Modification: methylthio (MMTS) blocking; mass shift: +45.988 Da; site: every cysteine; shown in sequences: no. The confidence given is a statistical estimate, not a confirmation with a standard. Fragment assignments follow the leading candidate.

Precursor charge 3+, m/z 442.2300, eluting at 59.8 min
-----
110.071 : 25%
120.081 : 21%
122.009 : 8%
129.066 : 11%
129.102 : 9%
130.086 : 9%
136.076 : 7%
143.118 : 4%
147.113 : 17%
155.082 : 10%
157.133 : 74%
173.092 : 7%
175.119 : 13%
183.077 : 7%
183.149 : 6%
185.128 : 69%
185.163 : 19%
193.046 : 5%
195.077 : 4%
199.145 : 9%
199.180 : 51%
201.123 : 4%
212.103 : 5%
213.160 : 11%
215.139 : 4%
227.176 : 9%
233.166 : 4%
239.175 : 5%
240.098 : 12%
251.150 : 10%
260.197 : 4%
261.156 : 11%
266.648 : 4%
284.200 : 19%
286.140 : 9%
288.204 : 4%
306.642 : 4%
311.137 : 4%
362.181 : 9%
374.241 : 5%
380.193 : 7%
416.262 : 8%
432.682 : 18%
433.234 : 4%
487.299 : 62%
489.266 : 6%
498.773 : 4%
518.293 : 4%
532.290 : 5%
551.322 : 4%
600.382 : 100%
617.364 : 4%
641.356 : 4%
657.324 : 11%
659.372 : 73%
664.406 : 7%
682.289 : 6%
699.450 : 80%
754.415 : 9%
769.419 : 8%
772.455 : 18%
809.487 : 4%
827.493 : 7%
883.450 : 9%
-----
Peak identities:
- 147.113: y1
- 260.197: y2
- 754.415: y6
- 883.450: y7
- 498.773: y8^2+
- 129.102: y1-18
- 130.086: y1-17
- 240.098: b2-18
- 311.137: b3-18
- 110.071: H immonium
Rank 1: EQALEDLEHLK (good, 90%)
Modifications: none
Calculated monoisotopic mass: 1323.6670 Da
Precursor error: +0.8 ppm
Stretches of unproven order: E1-A3, D6-H9
Probable second peptide in the scan: ALVLAQIR/2 at m/z 442.29, with y1 175.119, b2 185.128, b3 284.200, y2 288.204, y3 416.262, y4 487.299, y5 600.382, y6 699.450

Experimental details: The sample under study is from Rattus norvegicus. Experimental condition: strain: BXH6 recombinant inbred; material: liver; genotype: Tuft1 nonsense mutant. The enzyme used for digestion was trypsin. Fragmentation: HCD; instrument: Orbitrap Exploris 480.